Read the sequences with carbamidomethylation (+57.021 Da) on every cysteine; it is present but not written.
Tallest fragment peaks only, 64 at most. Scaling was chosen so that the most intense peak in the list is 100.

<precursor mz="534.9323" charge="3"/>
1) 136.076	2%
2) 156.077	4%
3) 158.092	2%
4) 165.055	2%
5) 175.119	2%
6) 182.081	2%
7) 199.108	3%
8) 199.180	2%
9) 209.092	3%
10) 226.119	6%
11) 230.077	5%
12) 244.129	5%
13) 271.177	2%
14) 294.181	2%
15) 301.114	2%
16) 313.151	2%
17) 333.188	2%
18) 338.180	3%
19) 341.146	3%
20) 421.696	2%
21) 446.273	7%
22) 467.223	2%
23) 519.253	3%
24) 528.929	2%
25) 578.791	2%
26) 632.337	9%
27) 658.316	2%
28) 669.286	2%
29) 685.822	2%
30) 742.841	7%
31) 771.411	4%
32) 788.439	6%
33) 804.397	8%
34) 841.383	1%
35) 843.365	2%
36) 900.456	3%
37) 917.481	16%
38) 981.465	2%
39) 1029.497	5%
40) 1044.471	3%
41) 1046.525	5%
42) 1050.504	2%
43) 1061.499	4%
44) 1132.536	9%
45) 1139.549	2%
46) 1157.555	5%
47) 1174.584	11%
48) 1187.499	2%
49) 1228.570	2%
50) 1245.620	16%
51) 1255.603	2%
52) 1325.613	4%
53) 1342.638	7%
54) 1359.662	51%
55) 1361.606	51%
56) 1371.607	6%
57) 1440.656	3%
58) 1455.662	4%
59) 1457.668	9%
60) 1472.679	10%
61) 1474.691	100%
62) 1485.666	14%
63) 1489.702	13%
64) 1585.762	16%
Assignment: KDNAQEERGESARL
How sure: 99%
Theoretical neutral mass: 1601.7758 Da
Explained intensity: 58%
Measured neutral mass: 1601.775 Da
Residues whose order the peaks leave open: G9-E10, S11-L14
Peak identities: 226.119 is b2-H2O, 230.077 is int(DN), 244.129 is b2, 271.177 is y2-NH3, 301.114 is int(DNA), 341.146 is b3-NH3, 446.273 is y4, 528.929 is prec-H2O+++, 578.791 is y10-H2O++, 632.337 is y6, 669.286 is b6-NH3, 771.411 is y7-NH3, 788.439 is y7, 900.456 is y8-NH3, 917.481 is y8, 1029.497 is y9-NH3, 1046.525 is y9, 1157.555 is y10-NH3, 1174.584 is y10, 1245.620 is y11, 1342.638 is y12-NH3, 1359.662 is y12, 1457.668 is y13-NH3, 1474.691 is y13

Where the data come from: Species sampled: Caenorhabditis elegans. The study asks whether the disordered C-terminal domain of the synaptonemal complex protein SYP-4 carries phosphorylation sites that regulate meiotic crossovers in C. elegans. HA-tagged SYP-4 was immunoprecipitated from meiotic nuclei of synchronised young adults (three biological replicates; two trypsin-digested, one chymotrypsin-digested) and analysed for phosphosites. There are no treatment or genotype comparisons. Sample details: strain: syp-4::ha(ie29); gfp::cosa-1(meIs8); genotype: HA-tagged SYP-4, GFP-tagged COSA-1; material: meiotic nuclei from germline; time: young adult (48 hours after L1); medium: peptone-enriched nematode growth medium with E. coli OP50; treatment: bait: anti-HA antibody (SYP-4::HA); extract: anti-HA immunoprecipitation, in-gel digestion. The digesting enzyme was chymotrypsin.